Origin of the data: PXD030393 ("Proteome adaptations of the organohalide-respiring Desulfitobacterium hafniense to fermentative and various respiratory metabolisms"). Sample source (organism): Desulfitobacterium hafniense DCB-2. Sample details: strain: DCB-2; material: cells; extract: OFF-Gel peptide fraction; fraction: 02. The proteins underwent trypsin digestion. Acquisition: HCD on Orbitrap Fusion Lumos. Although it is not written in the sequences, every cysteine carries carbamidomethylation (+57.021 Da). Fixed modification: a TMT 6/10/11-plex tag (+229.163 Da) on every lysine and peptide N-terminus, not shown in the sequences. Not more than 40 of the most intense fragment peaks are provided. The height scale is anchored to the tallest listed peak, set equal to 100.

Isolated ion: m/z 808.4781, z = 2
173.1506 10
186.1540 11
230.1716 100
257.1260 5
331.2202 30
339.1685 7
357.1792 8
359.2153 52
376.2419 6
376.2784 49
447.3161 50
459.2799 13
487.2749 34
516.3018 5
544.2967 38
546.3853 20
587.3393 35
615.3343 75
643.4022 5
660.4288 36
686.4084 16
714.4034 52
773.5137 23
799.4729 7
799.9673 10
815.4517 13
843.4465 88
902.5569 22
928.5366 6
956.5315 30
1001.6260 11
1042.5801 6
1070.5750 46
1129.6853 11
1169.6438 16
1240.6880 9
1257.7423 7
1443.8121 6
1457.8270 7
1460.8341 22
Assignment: EQGAVEINVAK
Estimated confidence: 0.99
Theoretical neutral mass: 1614.9347 Da
Error: +4.3 ppm
Share of listed intensity explained: 94%
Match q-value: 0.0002
Source protein: FAD linked oxidase domain protein (Dhaf_4518, B8FWM1)
Position in protein: 302-312
Protein's organism: Desulfitobacterium hafniense
Neutral mass: 1614.942 Da
Annotated peaks:
173.1506 10 none
186.1540 11 none
230.1716 100 tag ion
257.1260 5 int. QGA
331.2202 30 a1+
339.1685 7 int. EIN-H2O
357.1792 8 int. EIN
359.2153 52 b1+
376.2419 6 none
376.2784 49 y1+
447.3161 50 y2+
459.2799 13 a2+
487.2749 34 b2+
516.3018 5 a3+
544.2967 38 b3+
546.3853 20 y3+
587.3393 35 a4+
615.3343 75 b4+
643.4022 5 y4-NH3+
660.4288 36 y4+
686.4084 16 a5+
714.4034 52 b5+
773.5137 23 y5+
799.4729 7 p-H2O++
799.9673 10 p-NH3++
815.4517 13 a6+
843.4465 88 b6+
902.5569 22 y6+
928.5366 6 a7+
956.5315 30 b7+
1001.6260 11 y7+
1042.5801 6 a8+
1070.5750 46 b8+
1129.6853 11 y9+
1169.6438 16 b9+
1240.6880 9 b10+
1257.7423 7 y10+
1443.8121 6 none
1457.8270 7 none
1460.8341 22 none